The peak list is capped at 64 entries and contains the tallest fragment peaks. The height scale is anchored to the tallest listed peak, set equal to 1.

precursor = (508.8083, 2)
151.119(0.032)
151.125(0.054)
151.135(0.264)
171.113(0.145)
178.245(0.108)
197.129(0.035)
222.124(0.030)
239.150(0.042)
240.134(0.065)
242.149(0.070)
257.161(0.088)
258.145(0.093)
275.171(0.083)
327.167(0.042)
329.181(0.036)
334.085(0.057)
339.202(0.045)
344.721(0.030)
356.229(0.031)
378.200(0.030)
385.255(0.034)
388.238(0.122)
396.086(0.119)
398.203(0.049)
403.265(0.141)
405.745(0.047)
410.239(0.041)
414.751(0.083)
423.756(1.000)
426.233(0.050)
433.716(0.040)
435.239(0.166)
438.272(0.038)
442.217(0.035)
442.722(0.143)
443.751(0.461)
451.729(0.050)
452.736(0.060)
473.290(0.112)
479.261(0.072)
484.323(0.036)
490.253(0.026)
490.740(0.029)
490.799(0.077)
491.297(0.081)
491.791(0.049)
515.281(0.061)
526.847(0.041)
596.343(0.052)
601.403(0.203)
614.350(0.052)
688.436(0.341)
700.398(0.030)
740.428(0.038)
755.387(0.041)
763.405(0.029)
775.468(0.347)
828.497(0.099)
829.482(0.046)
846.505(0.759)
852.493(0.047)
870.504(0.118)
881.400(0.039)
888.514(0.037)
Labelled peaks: 275.171 is y2+ | 403.265 is y3+ | 601.403 is y5+ | 688.436 is y6+ | 344.721 is y6++ | 775.468 is y7+ | 388.238 is y7++ | 846.505 is y8+ | 423.756 is y8++ | 473.290 is y9++ | 171.113 is b2+ | 242.149 is b3+ | 329.181 is b4+ | 515.281 is b6+ | 614.350 is b7+ | 870.504 is b9+ | 257.161 is y2-H2O+ | 258.145 is y2-NH3+ | 385.255 is y3-H2O+ | 484.323 is y4-H2O+ | 828.497 is y8-H2O+ | 829.482 is y8-NH3+ | 414.751 is y8-H2O++ | 398.203 is b5-H2O+ | 596.343 is b7-H2O+ | 852.493 is b9-H2O+ | 356.229 is internal-VKQ
Top hit: AVASSVVKQK [confident]
Modifications: none
Backbone bonds with an ion: 9 of 9
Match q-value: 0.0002
Protein's organism: Homo sapiens
Neutral mass: 1015.602 Da

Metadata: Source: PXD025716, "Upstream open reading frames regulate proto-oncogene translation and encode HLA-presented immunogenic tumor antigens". In terms of species, the sample is from Homo sapiens. Recorded for this sample: material: CD34-enriched hematopoietic progenitor cells from mobilized blood; clinical group: benign (no hematological malignancy); extract: HLA class I peptides (W6/32 immunoaffinity); method: nano-LC-MS/MS, Orbitrap Fusion Lumos, CID, positive. Take into account that no protease digestion was applied to these peptides. The data were collected using CID fragmentation.